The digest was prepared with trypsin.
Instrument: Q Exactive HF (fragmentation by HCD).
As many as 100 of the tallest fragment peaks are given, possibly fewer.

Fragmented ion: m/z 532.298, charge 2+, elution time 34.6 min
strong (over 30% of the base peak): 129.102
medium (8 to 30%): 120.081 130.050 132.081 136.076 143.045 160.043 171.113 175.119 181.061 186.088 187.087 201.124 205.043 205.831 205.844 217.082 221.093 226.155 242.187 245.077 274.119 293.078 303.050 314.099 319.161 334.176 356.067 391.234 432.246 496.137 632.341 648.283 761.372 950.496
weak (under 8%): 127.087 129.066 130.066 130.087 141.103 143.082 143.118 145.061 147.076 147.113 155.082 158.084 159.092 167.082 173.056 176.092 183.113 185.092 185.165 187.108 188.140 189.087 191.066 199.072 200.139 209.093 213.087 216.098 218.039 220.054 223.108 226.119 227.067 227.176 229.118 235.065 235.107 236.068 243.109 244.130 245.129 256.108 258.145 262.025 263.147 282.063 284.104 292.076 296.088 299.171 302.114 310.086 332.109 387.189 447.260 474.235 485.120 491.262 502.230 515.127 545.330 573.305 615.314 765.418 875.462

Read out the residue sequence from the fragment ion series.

The precursor at m/z 532.298 with charge 2+ has a neutral mass of 1062.581 Da.

y fragments, read from the C-terminus, starting with one water and one proton (19.018):
y2 191.066: +172.048 = a gap that fits D + G (order open)
y3 319.161: +128.095 = K
y4 432.246: +113.085 = L/I
y5 545.330: +113.084 = L/I
y7 765.418: +220.088 = a gap that fits G + Y (order open)
y9 950.496: +185.078 = a gap that fits A + N, or G + Q (order open)
Step from the final y ion to the whole peptide (MH+): 113.09 = L/I

We read the b series from the N-terminus, starting from a proton (1.007):
b2 171.113: +170.106 = a gap that fits A + V, or G + L/I (order open)
b3 299.171: +128.058 = Q
b? 632.341: +333.170 = residues left unassigned

The complement of y 950.496 lies 57.01 from b 171.113: G

Reading, N- to C-terminus: LGQ(220.088 Da)LLK(172.048 Da) (unresolved stretches are given as masses). I and L are not distinguished.

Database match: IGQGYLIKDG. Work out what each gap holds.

The gap of 220.088 is GY, calculated 220.085.
The gap of 172.048 is DG, calculated 172.048.
Calculated mass 1062.571 Da; observed 1062.581 Da.

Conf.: fairly confident, 90%
Assigned peaks: 191.07 [y2], 319.16 [y3], 432.25 [y4], 545.33 [y5], 765.42 [y7], 950.50 [y9], 171.11 [b2], 299.17 [b3], 632.34 [b6], 173.06 [y2-H2O], 875.46 [y8-H2O], 502.23 [b5-NH3], 615.31 [b6-NH3], 143.12 [a2], 136.08 [imm. Y]